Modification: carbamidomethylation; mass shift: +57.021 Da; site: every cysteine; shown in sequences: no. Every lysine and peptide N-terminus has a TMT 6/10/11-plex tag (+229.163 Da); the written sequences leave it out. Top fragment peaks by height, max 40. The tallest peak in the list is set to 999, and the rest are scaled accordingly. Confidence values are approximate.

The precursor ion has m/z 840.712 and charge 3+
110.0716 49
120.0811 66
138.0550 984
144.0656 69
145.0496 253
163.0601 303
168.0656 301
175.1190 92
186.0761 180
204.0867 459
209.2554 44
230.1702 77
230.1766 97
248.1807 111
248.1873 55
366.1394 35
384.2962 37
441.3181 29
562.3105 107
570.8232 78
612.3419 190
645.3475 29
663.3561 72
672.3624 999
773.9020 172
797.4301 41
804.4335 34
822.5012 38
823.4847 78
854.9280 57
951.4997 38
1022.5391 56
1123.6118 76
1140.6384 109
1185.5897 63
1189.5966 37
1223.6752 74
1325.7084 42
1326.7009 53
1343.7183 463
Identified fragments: y1 +R (175.1190), y7 (797.4301), HexNAc fragment oxonium (138.0550), HexNAc fragment oxonium (144.0656), HexNAc-2H2O oxonium (168.0656), HexNAc-H2O oxonium (186.0761), HexNAc oxonium (204.0867), HexHexNAc oxonium (366.1394), Y0++ (570.8232), Y1++ (672.3624), Y2++ (773.9020), Y3++ (854.9280), Y0 (1140.6384), Y1 (1343.7183), imm. F (120.0811), tag ion (230.1702)
Candidates, best first: {"N[+1378.4757]GSLFAFR via the M+1 peak": "probable"}
Modifications: an N-glycan of composition HexNAc2Hex6 on N1
Explained intensity: 68%
From protein: Vitronectin (VTN, P04004)
Residues: 169-176
Species: Homo sapiens
Residues whose order the peaks leave open: G2-F7

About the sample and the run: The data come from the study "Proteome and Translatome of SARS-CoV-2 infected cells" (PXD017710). The sample was taken from Homo sapiens. Recorded for this sample: run type: fraction series; material: cells; fraction: 6. Digested with trypsin. Mass spectrometer: Q Exactive HF. Fragmentation method: HCD.